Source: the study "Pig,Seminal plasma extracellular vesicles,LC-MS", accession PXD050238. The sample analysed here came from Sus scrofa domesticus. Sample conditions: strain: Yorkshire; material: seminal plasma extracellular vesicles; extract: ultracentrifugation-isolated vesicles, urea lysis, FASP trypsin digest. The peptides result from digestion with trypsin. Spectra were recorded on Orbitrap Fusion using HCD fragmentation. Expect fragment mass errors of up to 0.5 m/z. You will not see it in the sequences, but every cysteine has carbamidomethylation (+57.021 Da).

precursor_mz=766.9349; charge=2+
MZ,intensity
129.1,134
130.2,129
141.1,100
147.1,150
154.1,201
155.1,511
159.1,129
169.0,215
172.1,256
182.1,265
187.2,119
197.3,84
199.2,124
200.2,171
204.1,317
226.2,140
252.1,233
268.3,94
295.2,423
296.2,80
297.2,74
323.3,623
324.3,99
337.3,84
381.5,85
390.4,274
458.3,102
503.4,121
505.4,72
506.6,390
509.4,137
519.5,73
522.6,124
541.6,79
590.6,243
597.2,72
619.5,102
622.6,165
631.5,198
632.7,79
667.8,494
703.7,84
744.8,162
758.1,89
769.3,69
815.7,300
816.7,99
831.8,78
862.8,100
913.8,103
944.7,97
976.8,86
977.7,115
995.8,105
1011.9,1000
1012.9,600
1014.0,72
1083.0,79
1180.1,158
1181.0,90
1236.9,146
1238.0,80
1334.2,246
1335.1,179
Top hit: QAPGPAPVALQLWGK
Conf.: secure
Modifications: none
Elemental formula: C72H113N19O18
Monoisotopic mass: 1531.8511 Da
Share of listed intensity explained: 58%
Bonds covered: 13 of 14
Precursor neutral mass: 1531.855 Da
Order taken from the database: Q1-A2
Peaks accounted for: 147.1 -> y1, 159.1 -> W immonium, 172.1 -> a2, 182.1 -> b2-H2O, 200.2 -> b2, 204.1 -> y2, 337.3 -> b4-NH3, 390.4 -> y3, 458.3 -> y8^2, 503.4 -> y4, 505.4 -> b6-NH3, 506.6 -> y9^2, 522.6 -> b6, 590.6 -> y11^2, 619.5 -> b7, 631.5 -> y5, 632.7 -> y5 isotope, 667.8 -> y13^2, 744.8 -> y6, 758.1 -> prec-H2O^2, 815.7 -> y7, 816.7 -> y7 isotope, 1011.9 -> y9, 1012.9 -> y9 isotope, 1083.0 -> y10, 1180.1 -> y11, 1181.0 -> y11 isotope, 1236.9 -> y12, 1238.0 -> y12 isotope, 1334.2 -> y13, 1335.1 -> y13 isotope